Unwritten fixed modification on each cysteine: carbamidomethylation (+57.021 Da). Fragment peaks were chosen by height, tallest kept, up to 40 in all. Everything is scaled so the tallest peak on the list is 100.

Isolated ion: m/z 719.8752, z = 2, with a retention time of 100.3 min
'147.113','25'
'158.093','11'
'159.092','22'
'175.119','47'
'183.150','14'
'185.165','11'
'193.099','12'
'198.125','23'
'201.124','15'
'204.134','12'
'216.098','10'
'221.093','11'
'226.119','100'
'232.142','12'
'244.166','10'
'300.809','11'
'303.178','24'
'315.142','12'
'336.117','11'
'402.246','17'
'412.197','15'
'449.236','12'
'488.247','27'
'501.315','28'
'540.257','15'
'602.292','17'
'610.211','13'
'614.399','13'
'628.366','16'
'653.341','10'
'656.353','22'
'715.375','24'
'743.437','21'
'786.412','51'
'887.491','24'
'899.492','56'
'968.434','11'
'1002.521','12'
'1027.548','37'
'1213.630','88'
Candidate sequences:
1) PQWQLALNPSER (confidence 99%)
Mods: none | Chemical formula: C64H99N19O19 | Monoisotopic mass: 1437.7365 Da | Mass error: -0.4 ppm | Explained intensity: 60% | Bonds covered: 8 of 11 | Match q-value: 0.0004 | From protein: Ectonucleotide pyrophosphatase/phosphodiesterase family member 1 (Enpp1, Q924C3) | Organism: Rattus norvegicus | Precursor neutral mass: 1437.736 Da | Cleavage: one end was not made by the enzyme | Residues the ladder does not order: P1-Q2, P9-E11
Annotation: 175.119 y1, 488.247 y4, 602.292 y5, 715.375 y6, 786.412 y7, 899.492 y8, 1027.548 y9, 1213.630 y10, 226.119 b2, 412.197 b3, 540.257 b4, 653.341 b5, 158.093 y1-NH3, 198.125 a2, 315.142 internal QW, 159.092 immonium W

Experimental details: The specimen is from Rattus norvegicus. Recorded for this sample: strain: Sprague-Dawley; material: liver; treatment: none (standard diet alone); dose: 0 mg/kg body weight; medium: standard diet; time: 12 weeks. Proteins were proteolysed with trypsin. Fragment spectra were generated by HCD and measured on Q Exactive.